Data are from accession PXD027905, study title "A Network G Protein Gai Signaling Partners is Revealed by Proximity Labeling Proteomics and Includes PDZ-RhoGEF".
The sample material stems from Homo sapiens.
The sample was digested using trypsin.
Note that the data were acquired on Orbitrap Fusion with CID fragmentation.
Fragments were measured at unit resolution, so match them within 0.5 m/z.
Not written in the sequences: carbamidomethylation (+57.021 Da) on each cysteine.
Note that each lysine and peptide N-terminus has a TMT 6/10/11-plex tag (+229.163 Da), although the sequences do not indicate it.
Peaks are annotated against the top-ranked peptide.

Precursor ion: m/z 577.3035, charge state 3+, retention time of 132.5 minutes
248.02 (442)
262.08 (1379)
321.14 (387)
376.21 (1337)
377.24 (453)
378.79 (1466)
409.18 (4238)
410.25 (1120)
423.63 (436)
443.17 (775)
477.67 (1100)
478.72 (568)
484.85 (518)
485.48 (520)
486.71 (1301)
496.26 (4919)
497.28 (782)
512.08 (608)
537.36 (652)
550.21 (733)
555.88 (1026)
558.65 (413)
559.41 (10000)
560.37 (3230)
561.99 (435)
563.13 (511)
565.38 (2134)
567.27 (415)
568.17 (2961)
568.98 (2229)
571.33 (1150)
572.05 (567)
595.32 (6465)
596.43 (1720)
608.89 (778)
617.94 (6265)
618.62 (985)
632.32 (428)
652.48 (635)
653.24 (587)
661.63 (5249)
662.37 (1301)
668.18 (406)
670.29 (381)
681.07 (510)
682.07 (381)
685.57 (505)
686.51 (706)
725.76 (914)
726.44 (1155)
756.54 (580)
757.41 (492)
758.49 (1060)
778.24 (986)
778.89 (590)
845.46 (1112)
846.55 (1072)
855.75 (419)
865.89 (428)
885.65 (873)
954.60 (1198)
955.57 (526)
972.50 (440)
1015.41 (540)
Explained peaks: 262.08 (y2 +SR); 409.18 (y3 +F); 496.26 (y4 +S); 595.32 (y5 +V); 758.49 (y6 +Y); 845.46 (y7 +S); 756.54 (b6); 378.79 (b6++); 972.50 (b8 +ES); 486.71 (b8++); 568.17 (b9++ +Y); 617.94 (b10++ +V); 661.63 (b11++ +S); 778.24 (b13++ +FS); 477.67 (b8-H2O++); 559.41 (b9-H2O++); 571.33 (parent-H2O+++); 410.25 (y3 isotope); 497.28 (y4 isotope); 596.43 (y5 isotope)
Proposed peptides:
* GLIDGAESYVSFSR | 0.99
Monoisotopic mass: 1728.8886 Da
Precursor error: +0.1 ppm
Intensity explained: 61%
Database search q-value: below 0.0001
Protein match: Receptor-type tyrosine-protein phosphatase eta (PTPRJ, Q12913)
Location: 946-959
Taxon: Homo sapiens
Neutral mass: 1728.889 Da